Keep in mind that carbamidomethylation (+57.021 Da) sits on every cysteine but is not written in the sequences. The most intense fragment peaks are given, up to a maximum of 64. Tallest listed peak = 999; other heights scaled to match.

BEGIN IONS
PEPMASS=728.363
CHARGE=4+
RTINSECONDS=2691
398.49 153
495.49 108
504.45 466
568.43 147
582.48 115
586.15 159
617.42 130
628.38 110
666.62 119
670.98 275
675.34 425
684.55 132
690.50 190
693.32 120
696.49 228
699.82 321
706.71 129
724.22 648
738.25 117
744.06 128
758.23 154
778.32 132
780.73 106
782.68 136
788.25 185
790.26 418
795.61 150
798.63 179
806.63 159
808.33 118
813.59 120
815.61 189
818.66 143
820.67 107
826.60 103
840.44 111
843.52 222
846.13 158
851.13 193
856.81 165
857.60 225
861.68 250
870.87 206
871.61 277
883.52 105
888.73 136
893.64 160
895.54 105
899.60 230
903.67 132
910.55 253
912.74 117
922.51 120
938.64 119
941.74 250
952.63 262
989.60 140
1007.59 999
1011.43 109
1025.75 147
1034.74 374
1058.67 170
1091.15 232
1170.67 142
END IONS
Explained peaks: 582.48 = y5, 696.49 = y6, 795.61 = y7, 910.55 = y8, 1007.59 = y9, 504.45 = y9²⁺, 1170.67 = y10, 744.06 = y13²⁺, 941.74 = y17²⁺, 1034.74 = y18²⁺, 1091.15 = y19²⁺, 617.42 = b5, 843.52 = b7, 870.87 = b15²⁺, 952.63 = b16²⁺, 989.60 = y9-H2O, 1058.67 = b18²⁺ or a9, 724.22 = prec-H2O⁴⁺
Interpretation: DVKNCIIWGNHSSTQYPDVNHAKVK (very strong, 99%)
Chemical formula: C127H196N38O39S
Calculated monoisotopic mass: 2909.4243 Da
Cleavages seen: 11 of 24
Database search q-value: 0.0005
Protein match: Malate dehydrogenase (MDH1, A0A6J0UFW8)

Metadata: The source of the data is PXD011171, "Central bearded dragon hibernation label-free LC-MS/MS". Sample from Pogona vitticeps. The proteins had been digested by trypsin. These spectra were measured on Orbitrap Fusion Lumos. Fragment masses are of low resolution, good to about 0.5 m/z.